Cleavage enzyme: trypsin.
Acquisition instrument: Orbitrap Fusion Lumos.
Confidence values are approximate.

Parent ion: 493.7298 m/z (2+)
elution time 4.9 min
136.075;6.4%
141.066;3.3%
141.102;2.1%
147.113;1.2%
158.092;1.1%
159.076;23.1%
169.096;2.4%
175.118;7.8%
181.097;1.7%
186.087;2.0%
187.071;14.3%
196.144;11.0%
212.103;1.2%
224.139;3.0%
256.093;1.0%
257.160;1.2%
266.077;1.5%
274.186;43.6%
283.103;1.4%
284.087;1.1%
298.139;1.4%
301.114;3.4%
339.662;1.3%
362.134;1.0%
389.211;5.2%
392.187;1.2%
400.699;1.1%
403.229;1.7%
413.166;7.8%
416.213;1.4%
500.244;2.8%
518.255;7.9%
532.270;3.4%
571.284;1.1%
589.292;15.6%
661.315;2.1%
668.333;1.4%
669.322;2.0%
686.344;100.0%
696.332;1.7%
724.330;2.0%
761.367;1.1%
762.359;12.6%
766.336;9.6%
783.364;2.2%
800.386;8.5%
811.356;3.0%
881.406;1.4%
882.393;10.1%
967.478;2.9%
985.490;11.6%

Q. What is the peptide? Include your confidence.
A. DANPAEDVR [0.99]

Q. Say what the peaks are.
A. {"141.102": "internal PA-CO", "158.092": "y1-NH3", "159.076": "a2", "169.096": "internal PA", "175.118": "y1", "186.087": "internal AN", "187.071": "b2", "212.103": "internal NP", "257.160": "y2-NH3", "274.186": "y2", "283.103": "b3-H2O", "284.087": "b3-NH3", "298.139": "internal PAE", "301.114": "b3", "389.211": "y3", "392.187": "y7-NH3 2+", "400.699": "y7 2+", "413.166": "internal PAED", "500.244": "y4-H2O", "518.255": "y4", "571.284": "y5-H2O", "589.292": "y5", "668.333": "y6-H2O", "669.322": "y6-NH3", "686.344": "y6", "783.364": "y7-NH3", "800.386": "y7"}

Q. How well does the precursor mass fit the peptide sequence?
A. The calculated value is m/z 493.7305, and the resulting error is -1.5 ppm.